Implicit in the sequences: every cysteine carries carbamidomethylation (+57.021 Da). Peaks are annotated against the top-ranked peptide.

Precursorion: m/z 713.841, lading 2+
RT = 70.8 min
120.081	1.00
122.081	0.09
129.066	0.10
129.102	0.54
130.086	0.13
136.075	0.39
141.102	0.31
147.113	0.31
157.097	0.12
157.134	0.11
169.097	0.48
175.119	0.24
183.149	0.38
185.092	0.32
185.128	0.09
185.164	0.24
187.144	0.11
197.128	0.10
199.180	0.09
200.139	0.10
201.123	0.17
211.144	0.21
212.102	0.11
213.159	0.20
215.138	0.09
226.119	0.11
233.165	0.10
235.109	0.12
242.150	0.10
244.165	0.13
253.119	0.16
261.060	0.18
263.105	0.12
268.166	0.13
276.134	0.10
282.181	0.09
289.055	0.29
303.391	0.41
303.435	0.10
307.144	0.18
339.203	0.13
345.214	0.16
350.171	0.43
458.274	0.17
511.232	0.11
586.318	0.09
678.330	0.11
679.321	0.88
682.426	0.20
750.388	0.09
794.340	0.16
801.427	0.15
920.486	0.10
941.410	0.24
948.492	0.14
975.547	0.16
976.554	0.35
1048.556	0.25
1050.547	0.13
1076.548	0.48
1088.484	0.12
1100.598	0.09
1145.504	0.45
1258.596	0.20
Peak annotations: 120.081 immonium F, 129.102 y1-H2O+, 130.086 y1-NH3+, 141.102 a2+, 147.113 y1+, 169.097 b2+, 226.119 int PAG, 268.166 int PLG, 276.134 int AGF, 282.181 b3+, 307.144 y2+, 339.203 b4+, 511.232 y4+, 678.330 y12++, 679.321 y6+, 794.340 y7+, 941.410 y8+, 1088.484 y9+, 1145.504 y10+, 1258.596 y11+
Candidate peptides:
1. APLGFFDPAGFCK, high, 99%
Modified residues: only the fixed ones
Molecular formula: C68H95N15O17S
Monoisotopic mass: 1425.6751 Da
Bond coverage: 10 of 12
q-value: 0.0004
Stretches of unproven order: P8-A9, G10-F11

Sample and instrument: Digestion: trypsin. Fragmented using HCD.